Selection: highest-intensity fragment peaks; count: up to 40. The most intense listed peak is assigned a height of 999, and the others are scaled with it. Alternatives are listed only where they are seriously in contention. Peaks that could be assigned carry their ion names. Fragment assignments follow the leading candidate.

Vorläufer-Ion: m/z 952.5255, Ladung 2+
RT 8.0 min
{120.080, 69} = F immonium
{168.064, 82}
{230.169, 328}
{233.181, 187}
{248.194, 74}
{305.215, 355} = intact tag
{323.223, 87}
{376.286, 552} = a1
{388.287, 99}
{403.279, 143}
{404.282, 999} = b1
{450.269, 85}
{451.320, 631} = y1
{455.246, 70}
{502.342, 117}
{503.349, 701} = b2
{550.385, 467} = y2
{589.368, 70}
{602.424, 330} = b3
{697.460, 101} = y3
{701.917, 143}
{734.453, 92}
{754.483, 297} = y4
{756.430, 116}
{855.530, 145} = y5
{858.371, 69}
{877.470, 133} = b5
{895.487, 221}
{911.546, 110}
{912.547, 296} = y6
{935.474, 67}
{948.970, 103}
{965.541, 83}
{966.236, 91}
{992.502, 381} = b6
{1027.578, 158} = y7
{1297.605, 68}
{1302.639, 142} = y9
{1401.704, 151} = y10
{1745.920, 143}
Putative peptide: (tmtpro)-VVVC(cam)DN(deam)GTGFVK(tmtpro)
Confidence in the match: 99%
Calculated mass: 1903.0370 Da; Backbone bonds with an ion: 10 of 11; Source protein: Actin-related protein 2 (ACTR2, P61160); Residues: 8-19; Organism: Homo sapiens; Precursor neutral mass: 1903.036 Da

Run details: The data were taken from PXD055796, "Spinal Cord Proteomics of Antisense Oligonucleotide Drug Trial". This one is from Homo sapiens. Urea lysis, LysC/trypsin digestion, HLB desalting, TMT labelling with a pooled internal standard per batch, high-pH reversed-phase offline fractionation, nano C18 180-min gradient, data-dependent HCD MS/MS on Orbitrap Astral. Digest: trypsin. Fragment spectra were generated by HCD and measured on Orbitrap Astral.